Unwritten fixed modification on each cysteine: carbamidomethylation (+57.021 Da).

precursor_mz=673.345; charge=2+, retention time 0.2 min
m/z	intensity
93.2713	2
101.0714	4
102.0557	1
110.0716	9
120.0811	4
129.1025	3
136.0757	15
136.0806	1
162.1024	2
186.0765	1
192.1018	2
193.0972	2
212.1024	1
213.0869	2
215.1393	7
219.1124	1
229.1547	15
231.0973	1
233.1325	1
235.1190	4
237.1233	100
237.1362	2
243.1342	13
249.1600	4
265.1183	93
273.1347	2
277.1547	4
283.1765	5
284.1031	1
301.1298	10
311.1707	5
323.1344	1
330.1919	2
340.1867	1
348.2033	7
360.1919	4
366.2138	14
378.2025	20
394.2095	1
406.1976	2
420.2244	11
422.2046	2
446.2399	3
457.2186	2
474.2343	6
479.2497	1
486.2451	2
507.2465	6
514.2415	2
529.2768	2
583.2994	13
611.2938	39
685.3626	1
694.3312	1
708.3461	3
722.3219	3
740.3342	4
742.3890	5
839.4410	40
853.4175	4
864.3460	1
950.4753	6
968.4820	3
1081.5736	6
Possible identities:
- TYLEPGGVYHPL [secure]
Mods: none
Molecular formula: C64H92N14O18
Calculated monoisotopic mass: 1344.6714 Da
Share of listed intensity explained: 86%
Taxon: Coprothermobacter proteolyticus
Neutral mass: 1344.675 Da
Order not fixed by the main ion series: T1-Y2, G7-V8, P11-L12
Peak annotations: 229.1547 y2, 366.2138 y3, 529.2768 y4, 685.3626 y6, 742.3890 y7, 839.4410 y8, 420.2244 y8²⁺, 968.4820 y9, 1081.5736 y10, 265.1183 b2, 378.2025 b3, 507.2465 b4, 348.2033 y3-H2O, 950.4753 y9-H2O, 360.1919 b3-H2O, 237.1233 a2, 479.2497 a4, 212.1024 internal PGG, 215.1393 internal LE-CO, 235.1190 internal HP, 243.1342 internal LE, 249.1600 internal YL-CO, 273.1347 internal YH-CO, 277.1547 internal YL, 301.1298 internal YH, 311.1707 internal PGGV, 340.1867 internal LEP, 406.1976 internal YLE, 457.2186 internal GVYH, 474.2343 internal PGGVY, 611.2938 internal PGGVYH, 102.0557 E immonium, 110.0716 H immonium, 136.0757 Y immonium

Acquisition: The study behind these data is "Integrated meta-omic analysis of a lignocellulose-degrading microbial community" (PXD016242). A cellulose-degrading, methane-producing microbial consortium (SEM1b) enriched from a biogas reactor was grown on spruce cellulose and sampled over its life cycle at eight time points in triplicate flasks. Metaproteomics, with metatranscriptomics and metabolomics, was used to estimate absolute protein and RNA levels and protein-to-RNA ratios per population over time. The sample: organism: SEM1b microbial consortium (Ruminiclostridium thermocellum, Coprothermobacter proteolyticus, Methanothermobacter thermautotrophicus and others); material: cells from culture; medium: spruce cellulose medium; time: 38 h. The enzyme used for digestion was trypsin. Fragmentation was carried out by HCD, with Q Exactive as the instrument.